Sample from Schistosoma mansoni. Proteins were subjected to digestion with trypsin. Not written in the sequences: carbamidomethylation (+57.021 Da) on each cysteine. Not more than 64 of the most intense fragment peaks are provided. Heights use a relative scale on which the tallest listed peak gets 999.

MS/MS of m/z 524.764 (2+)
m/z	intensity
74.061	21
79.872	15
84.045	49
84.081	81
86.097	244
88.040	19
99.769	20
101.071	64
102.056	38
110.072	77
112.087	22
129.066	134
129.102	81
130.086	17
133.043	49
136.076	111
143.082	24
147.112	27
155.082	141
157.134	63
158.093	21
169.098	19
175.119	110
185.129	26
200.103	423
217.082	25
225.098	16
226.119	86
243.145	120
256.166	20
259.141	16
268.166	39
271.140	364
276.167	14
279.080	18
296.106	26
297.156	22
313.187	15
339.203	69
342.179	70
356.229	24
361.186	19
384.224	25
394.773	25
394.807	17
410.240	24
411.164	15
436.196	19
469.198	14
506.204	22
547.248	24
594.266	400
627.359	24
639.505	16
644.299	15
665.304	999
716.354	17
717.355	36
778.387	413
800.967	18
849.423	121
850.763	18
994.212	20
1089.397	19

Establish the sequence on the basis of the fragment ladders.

Given a precursor m/z of 524.764 and a charge of 2+, the neutral mass equals 1047.513 Da.

Reading from the C-terminal end, the y series starts at water plus a proton (19.018):
y1 175.119: +156.101 = R
y2 276.167: +101.048 = T
y3 436.196: +160.029 = C(+57.02)
y5 594.266: +158.070 = possibly A + S, or G + T
y6 665.304: +71.038 = A
y7 778.387: +113.083 = L/I
y8 849.423: +71.036 = A
Step from the last y ion to MH+: 199.10 = possibly A + Q

b series, N-terminal end first, starting from the mass of a proton (1.007):
b 129.066: +128.059 = possibly Q, or A + G
b 200.103: +71.037 = A
b 271.140: +71.037 = A
b 384.224: +113.084 = L/I

These steps get as far as [128.059]AALA[158.070]CTR, leaving the gaps open. Mass does not tell L from I, so L stands for either.

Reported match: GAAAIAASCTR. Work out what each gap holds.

GA weighs 128.059, for the gap of 128.059.
AS weighs 158.069, for the gap of 158.070.
Calculated mass 1047.513 Da; observed 1047.513 Da.

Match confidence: 0.99
What each peak is: Imm-T 74.061; Imm-L/I 86.097; a2 101.071; Imm-R-NH3 112.087; b2 129.066; Imm-C(cam) 133.043; int. AA 143.082; int. AI-CO 157.134; y1-NH3 158.093; y1 175.119; int. AI 185.129; b3 200.103; a4 243.145; int. AAI 256.166; y2-NH3 259.141; b4 271.140; y2 276.167; a5 356.229; b5 384.224; y3 436.196; y4-NH3 506.204; y5 594.266; y6 665.304; y7 778.387; y8 849.423